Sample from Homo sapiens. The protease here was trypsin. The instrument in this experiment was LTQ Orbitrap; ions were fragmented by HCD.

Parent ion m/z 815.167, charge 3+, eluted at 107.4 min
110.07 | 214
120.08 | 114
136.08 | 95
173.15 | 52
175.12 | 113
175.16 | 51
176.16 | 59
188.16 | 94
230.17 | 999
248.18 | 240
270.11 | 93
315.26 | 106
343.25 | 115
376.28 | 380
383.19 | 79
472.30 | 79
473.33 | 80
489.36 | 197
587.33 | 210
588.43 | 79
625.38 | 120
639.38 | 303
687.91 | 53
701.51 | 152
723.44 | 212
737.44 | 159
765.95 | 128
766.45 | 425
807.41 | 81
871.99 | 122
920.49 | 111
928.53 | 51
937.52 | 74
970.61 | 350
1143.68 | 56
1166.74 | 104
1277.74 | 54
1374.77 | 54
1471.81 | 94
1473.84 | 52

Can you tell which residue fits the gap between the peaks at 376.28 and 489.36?
Measured gap 113.08 versus residue mass 113.08: a match to leucine or isoleucine (L/I).

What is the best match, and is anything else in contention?
(tmt)-IEDYGLK(tmt)PVPGDLVLK(tmt)
ID confidence: 99%

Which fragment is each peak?
Y immonium	136.08
intact tag	230.17
int PGD	270.11
a1+	315.26
b1+	343.25
y1+	376.28
int PGDL	383.19
b2+	472.30
y2+	489.36
b3+	587.33
y3+	588.43
b7++	639.38
b8++	687.91
y4+	701.51
b9++	737.44
b5+	807.41
b12++	871.99
b6+	920.49
b13++	928.53
y7+	970.61
y9+	1166.74
b7+	1277.74

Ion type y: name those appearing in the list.
y1, y2, y3, y4, y7 and y9.

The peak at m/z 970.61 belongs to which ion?
m/z 970.61 corresponds to y7+, i.e. the last 7 residues (PGDLVLK), charge 1+.